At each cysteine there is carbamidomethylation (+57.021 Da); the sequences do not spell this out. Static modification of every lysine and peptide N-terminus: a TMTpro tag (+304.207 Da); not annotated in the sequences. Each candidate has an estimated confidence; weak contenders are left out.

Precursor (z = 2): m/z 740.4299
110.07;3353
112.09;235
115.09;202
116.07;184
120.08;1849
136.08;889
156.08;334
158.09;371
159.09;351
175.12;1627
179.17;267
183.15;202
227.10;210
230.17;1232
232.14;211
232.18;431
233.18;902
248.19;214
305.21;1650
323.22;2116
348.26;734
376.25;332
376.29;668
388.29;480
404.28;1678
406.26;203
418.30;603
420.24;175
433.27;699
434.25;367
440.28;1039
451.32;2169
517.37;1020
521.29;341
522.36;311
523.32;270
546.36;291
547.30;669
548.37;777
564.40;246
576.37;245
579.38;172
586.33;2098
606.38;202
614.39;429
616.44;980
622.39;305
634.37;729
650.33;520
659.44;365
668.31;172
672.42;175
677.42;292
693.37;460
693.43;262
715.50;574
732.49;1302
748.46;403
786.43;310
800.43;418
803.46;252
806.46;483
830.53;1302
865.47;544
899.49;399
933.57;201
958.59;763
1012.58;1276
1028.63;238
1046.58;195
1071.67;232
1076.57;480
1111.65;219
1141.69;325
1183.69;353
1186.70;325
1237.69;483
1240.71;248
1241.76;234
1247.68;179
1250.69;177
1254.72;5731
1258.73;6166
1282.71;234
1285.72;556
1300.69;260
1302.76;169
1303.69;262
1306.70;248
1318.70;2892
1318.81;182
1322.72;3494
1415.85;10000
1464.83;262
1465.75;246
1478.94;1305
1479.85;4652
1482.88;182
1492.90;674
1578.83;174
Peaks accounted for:
1479.85 → parent
586.33 → y5-CH4SO
404.28 → b1
305.21 → cleaved tag
175.12 → y1
830.53 → b5
1012.58 → y9-CH4SO
517.37 → b2
616.44 → b3
958.59 → b6
376.29 → a1
715.50 → b4
650.33 → y5
1076.57 → y9
800.43 → y7-CH4SO
899.49 → y8-CH4SO
158.09 → y1-NH3
112.09 → R-NH3 immonium
1071.67 → b7
Sequence: VLVVDQLSM[Oxidation]R
Assignment confidence: 90%
Elemental formula: C58[13C]7H115N15[15N]2O19S
Calculated mass: 1478.8451 Da
Mass error: +0.1 ppm
Measured neutral mass: 1478.845 Da
Residues whose order the peaks leave open: S8-M9

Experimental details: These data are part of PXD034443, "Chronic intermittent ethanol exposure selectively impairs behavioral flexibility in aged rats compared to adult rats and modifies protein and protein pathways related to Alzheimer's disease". Taxon: Rattus norvegicus. Conditions of this sample: material: hippocampus; time: aged (70 weeks old at start); tmt mix: ethanol gavage and water gavage rats; fraction: 11. Peptides were produced with trypsin as the protease. Mass spectrometer used: Q Exactive HF.